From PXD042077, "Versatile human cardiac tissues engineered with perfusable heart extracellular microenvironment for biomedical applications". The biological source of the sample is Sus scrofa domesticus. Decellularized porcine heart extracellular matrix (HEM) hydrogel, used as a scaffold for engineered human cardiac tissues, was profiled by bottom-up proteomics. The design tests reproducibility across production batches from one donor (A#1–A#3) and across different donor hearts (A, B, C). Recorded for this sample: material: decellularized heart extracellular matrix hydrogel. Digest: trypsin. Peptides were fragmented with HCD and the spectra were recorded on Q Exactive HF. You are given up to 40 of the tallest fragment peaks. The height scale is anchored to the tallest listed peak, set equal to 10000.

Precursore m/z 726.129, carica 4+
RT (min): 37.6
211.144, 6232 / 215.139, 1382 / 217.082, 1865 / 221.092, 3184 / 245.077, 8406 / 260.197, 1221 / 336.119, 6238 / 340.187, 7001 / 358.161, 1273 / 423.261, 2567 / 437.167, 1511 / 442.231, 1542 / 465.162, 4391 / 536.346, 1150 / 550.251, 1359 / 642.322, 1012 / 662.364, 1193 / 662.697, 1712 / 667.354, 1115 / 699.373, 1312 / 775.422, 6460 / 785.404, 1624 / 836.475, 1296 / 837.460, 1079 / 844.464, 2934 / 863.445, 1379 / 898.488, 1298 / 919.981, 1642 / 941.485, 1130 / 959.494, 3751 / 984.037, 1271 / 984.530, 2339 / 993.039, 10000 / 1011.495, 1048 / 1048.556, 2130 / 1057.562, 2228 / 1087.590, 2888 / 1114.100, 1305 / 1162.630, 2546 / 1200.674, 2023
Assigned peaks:
y2 260.197
y3 423.261
y4 536.346
y7 844.464
y8 959.494
y9 1087.590
y10 1200.674
y14²⁺ 836.475
y17²⁺ 993.039
y17³⁺ 662.364
y18²⁺ 1057.562
y19²⁺ 1114.100
y20²⁺ 1162.630
y20³⁺ 775.422
b2 221.092
b3 336.119
b4 465.162
y8-H2O 941.485
y17-H2O²⁺ 984.037
y17-NH3²⁺ 984.530
y18-H2O²⁺ 1048.556
a4 437.167
internal IP 211.144
internal TD 217.082
internal DE 245.077
internal EIP 340.187
internal DEI 358.161
internal PTDK 442.231
y17³⁺ 13C 662.697
Rank 1: GYDEIPLEPTDKTEILKDGNHLYLK 0.99
PTMs: none
Theoretical neutral mass: 2900.4808 Da
Bonds covered: 15 of 24
Measured neutral mass: 2900.487 Da
Residues whose order the peaks leave open: G1-Y2, P9-D11, K12-I15, G19-H21, L24-K25